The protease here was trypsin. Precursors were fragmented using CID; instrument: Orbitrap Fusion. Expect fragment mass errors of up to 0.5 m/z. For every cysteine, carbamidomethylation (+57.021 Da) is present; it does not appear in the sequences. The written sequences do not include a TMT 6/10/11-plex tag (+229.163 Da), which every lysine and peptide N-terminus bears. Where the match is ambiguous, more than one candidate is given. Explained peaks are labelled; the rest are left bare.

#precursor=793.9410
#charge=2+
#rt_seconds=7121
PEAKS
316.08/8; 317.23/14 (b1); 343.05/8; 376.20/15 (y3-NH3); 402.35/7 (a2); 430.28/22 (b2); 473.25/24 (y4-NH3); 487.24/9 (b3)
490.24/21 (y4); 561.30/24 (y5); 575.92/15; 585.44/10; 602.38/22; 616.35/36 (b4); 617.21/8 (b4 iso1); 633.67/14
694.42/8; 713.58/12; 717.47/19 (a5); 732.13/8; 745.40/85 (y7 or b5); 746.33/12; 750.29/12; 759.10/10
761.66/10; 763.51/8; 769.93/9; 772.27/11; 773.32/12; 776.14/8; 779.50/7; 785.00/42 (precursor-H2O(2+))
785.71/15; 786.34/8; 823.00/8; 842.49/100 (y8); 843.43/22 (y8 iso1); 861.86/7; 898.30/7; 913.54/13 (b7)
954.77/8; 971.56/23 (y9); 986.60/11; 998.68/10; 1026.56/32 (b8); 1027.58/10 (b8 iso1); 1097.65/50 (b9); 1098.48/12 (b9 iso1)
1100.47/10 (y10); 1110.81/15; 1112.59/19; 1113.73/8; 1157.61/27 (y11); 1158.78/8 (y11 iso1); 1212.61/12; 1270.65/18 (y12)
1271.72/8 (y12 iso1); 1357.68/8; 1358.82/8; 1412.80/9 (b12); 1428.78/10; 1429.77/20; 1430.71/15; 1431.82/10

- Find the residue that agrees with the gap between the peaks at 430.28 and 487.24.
  The spacing of 56.96 matches glycine (G), whose residue mass is 57.02.

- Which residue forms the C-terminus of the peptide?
  The residue is arginine (R).

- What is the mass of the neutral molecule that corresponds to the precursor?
  Subtract 1.00728 from the m/z and multiply the result by 2: 1585.867 Da.

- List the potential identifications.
  SLGEEPALAPAFR (confidence 0.99)